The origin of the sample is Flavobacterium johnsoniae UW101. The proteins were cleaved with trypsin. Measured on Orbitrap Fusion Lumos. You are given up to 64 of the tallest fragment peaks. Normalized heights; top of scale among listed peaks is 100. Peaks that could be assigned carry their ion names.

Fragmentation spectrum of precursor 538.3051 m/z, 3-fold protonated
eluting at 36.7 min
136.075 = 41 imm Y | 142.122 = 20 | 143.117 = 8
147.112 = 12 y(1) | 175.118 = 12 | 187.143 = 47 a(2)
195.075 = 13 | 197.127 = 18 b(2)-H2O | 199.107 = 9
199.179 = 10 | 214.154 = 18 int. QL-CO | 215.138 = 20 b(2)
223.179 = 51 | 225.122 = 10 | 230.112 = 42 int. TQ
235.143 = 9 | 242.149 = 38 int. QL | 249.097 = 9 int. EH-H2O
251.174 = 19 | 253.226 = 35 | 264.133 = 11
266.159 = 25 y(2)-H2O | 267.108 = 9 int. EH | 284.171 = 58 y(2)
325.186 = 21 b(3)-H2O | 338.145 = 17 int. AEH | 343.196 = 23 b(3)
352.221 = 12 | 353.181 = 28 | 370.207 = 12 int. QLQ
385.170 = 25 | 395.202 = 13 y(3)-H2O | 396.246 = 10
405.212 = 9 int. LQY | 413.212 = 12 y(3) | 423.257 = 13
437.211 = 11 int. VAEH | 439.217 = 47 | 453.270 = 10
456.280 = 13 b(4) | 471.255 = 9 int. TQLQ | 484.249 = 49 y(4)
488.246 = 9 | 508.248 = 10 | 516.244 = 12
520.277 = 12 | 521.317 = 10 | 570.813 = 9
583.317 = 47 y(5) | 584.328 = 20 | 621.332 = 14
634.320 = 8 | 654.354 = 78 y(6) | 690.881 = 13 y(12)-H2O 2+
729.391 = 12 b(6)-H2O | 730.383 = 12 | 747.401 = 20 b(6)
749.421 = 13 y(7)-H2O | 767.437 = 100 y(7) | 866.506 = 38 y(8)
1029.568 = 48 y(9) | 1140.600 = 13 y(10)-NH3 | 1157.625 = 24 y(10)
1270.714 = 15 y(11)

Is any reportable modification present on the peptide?
None to report.

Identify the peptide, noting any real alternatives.
ITQLQYVLAVAEHK
ID confidence: almost certain, 99%

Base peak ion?
m/z 767.437 represents y(7), namely the last 7 residues (LAVAEHK), charge 1+.

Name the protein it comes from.
Transcriptional regulator, LysR family (Fjoh_4767, A5FAK2), residues 3 to 16.

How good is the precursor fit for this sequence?
Taking 538.3068 as the calculated m/z, the error equals -3.1 ppm.